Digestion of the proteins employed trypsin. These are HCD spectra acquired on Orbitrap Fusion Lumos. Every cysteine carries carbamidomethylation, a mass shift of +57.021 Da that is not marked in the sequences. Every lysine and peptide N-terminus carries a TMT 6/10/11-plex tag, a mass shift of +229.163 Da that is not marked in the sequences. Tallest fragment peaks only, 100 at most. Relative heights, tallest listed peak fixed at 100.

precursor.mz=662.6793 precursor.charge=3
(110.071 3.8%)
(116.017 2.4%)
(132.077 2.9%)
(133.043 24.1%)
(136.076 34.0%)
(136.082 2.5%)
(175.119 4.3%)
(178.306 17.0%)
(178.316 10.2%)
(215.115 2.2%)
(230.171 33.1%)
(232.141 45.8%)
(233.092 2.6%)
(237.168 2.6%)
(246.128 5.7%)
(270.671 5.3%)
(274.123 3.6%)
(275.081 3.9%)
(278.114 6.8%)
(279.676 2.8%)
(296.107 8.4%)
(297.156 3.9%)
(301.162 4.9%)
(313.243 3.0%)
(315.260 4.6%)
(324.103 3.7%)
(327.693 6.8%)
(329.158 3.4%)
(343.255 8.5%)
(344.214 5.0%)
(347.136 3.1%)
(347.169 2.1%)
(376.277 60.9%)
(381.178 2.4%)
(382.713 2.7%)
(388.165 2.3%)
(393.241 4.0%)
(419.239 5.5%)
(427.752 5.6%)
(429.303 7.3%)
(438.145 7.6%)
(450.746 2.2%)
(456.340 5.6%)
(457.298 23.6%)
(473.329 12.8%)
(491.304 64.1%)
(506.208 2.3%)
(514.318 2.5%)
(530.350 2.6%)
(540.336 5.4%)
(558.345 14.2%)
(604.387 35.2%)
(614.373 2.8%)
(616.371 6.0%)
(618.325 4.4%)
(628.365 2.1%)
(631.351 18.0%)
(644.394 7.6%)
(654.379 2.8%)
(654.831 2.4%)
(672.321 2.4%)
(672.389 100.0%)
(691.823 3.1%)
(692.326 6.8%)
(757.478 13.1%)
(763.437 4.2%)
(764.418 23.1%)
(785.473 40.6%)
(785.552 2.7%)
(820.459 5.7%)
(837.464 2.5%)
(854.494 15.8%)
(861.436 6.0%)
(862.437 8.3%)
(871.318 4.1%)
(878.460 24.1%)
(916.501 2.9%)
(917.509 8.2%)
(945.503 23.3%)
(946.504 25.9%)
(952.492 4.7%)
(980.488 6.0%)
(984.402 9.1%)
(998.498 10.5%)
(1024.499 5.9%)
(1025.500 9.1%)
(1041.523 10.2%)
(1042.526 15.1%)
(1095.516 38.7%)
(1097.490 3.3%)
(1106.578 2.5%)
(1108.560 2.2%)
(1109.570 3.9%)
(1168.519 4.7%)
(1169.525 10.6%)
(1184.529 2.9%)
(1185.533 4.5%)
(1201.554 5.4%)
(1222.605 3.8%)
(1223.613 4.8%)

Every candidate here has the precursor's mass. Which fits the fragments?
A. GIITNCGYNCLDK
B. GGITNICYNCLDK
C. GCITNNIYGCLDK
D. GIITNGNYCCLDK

Candidate B. Counting the matched b and y ions gives 10 for A, 16 for B, 6 for C and 8 for D.

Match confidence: 99%
Ion assignments:
376.28,y1
491.30,y2
604.39,y3
764.42,y4
382.71,y4^2+
878.46,y5
1041.52,y6
1201.55,y7
344.21,b2
457.30,b3
558.35,b4
672.39,b5
785.47,b6
945.50,b7
1108.56,b8
1222.61,b9
861.44,y5-17
1024.50,y6-17
1184.53,y7-17
540.34,b4-18
654.38,b5-18
429.30,a3
530.35,a4
644.39,a5
757.48,a6
917.51,a7
246.13,IC-28 internal
274.12,IC internal
275.08,NC internal
278.11,YN internal
296.11,CY-28 internal
324.10,CY internal
388.17,NIC internal
438.15,CYN internal
133.04,C(cam) immonium
136.08,Y immonium
230.17,intact tag
946.50,b7 13C
1223.61,b9 13C